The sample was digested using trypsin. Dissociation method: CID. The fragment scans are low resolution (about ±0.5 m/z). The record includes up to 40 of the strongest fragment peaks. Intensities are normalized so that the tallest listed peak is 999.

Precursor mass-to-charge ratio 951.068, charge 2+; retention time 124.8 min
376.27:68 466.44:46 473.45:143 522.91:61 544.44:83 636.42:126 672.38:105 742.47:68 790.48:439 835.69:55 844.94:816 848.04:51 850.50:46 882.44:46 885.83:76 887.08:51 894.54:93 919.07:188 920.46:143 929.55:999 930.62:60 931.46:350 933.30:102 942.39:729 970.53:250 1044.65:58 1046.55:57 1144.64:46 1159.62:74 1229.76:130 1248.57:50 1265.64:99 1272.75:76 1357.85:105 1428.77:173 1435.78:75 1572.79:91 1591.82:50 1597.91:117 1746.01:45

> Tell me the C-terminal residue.
Lysine, written K.

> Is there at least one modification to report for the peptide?
Yes, it has a TMT 6/10/11-plex tag on the N-terminus and a TMT 6/10/11-plex tag on K13.

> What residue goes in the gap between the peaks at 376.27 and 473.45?
Subtraction gives 97.18, which matches the residue mass of proline (P) (97.05).

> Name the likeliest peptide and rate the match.
[+229.1629]-QSVQPLYVNVAPK[+229.1629]
Conf.: confident

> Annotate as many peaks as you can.
y1 = 376.27; y2 = 473.45; y3 or b3 = 544.44; b4 = 672.38; b6 = 882.44; p-H2O++ = 942.39; b8 = 1144.64; y9 = 1229.76; y10 or b10 = 1357.85; b11 = 1428.77

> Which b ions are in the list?
b4, b6, b8 and b11.